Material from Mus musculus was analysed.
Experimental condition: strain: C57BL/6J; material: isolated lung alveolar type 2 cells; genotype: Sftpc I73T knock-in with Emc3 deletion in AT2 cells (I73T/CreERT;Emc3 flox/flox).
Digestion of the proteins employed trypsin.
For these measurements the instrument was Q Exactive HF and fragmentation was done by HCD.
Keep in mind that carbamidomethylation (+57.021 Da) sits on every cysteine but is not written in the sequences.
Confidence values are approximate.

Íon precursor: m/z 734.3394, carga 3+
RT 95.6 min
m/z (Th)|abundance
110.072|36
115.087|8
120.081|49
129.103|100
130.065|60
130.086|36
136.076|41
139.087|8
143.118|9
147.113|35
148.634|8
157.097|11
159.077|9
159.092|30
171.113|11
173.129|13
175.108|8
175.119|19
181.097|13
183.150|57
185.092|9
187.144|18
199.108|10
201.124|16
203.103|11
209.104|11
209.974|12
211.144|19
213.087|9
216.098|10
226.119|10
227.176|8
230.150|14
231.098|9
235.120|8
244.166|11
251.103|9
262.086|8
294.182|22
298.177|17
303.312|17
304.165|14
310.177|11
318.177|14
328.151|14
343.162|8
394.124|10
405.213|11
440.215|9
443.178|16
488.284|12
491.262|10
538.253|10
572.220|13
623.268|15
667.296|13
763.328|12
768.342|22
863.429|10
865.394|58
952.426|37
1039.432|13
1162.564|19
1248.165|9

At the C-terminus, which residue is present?
K (lysine).

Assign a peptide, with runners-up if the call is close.
TKDYDWTEPLSPTEDEFK
Posterior probability: 99%

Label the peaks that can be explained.
y1	147.113
y2	294.182
y4	538.253
y5	667.296
y6	768.342
y7	865.394
y8	952.426
y10	1162.564
b2	230.150
b5	623.268
b8	1039.432
y1-18	129.103
y1-17	130.086
y3-18	405.213
b3-17	328.151
int PLS	298.177
int DYD	394.124
int PTED	443.178
int PTEDE	572.220
Imm-F	120.081
Imm-Y	136.076
Imm-W	159.092

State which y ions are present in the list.
y1, y2, y4, y5, y6, y7, y8 and y10.

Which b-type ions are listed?
b2, b5 and b8.